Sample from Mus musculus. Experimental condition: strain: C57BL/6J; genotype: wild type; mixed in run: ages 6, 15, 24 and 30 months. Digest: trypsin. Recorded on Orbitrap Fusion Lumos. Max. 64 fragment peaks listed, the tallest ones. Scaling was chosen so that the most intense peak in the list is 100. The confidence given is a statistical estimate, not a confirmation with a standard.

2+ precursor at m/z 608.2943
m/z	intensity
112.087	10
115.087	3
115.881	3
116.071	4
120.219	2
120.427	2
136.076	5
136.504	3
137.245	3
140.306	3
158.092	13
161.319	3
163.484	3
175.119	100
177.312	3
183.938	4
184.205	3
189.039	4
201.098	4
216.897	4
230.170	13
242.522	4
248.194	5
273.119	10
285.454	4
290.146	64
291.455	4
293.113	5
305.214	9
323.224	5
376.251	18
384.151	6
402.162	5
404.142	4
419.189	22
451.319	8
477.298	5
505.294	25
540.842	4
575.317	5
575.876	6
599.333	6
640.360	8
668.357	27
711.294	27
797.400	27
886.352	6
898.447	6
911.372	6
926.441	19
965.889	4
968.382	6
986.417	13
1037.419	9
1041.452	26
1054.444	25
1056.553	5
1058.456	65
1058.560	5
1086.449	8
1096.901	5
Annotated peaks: imm R-NH3 = 112.09, imm Y = 136.08, y(1)-NH3+ = 158.09, y(1)+ = 175.12, y(2)-NH3+ = 273.12, y(2)+ = 290.15, int. EY = 293.11, cleaved tag = 305.21, b(1)+ = 376.25, y(3)-NH3+ = 402.16, y(3)+ = 419.19, a(2)+ = 477.30, b(2)+ = 505.29, a(3)+ = 640.36, b(3)+ = 668.36, y(5)+ = 711.29, b(4)+ = 797.40, a(5)+ = 898.45, b(5)+ = 926.44
Match: (+304.21)-AEYEEDR (99%)
Mods: a TMTpro tag on the N-terminus
Chemical formula: C45[13C]7H79N11[15N]2O20
Precursor mass error: +0.0 ppm
Intensity explained: 57%
Cleavages seen: 6 of 6
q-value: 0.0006
Order not fixed by the main ion series: none